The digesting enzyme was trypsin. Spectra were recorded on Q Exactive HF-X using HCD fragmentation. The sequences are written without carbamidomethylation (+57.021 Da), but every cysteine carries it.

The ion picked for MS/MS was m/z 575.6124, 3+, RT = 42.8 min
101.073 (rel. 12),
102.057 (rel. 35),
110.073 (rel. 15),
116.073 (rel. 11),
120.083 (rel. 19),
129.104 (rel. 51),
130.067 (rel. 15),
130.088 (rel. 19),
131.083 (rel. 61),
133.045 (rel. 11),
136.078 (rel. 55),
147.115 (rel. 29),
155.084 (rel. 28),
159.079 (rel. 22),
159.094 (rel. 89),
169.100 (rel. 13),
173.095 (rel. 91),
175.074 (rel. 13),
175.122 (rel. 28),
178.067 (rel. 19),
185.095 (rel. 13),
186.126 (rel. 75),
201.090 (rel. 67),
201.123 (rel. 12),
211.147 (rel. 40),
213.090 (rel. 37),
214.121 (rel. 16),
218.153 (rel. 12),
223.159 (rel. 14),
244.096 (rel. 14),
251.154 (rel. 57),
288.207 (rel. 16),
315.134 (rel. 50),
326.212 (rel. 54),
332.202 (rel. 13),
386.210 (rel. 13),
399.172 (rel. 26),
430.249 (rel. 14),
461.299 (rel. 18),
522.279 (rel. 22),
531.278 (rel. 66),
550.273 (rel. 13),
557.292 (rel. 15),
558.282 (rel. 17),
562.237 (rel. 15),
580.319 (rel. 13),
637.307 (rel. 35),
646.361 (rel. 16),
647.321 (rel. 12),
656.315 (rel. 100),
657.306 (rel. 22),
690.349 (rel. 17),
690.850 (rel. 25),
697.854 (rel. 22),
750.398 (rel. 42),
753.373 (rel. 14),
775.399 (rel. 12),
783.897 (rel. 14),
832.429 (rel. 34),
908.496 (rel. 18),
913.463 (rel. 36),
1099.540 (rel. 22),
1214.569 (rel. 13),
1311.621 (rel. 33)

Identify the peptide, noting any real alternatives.
AENVPDWYIDSCKK, probability 99%

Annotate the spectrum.
147.115 is y1; 522.279 is y4; 637.307 is y5; 750.398 is y6; 913.463 is y7; 1099.540 is y8; 550.273 is y8(2+); 1214.569 is y9; 1311.621 is y10; 656.315 is y10(2+); 201.090 is b2; 315.134 is b3; 129.104 is y1-H2O; 130.088 is y1-NH3; 173.095 is a2; 399.172 is internal-PDW; 562.237 is internal-PDWY; 102.057 is Imm-E; 133.045 is Imm-C(cam); 136.078 is Imm-Y; 159.094 is Imm-W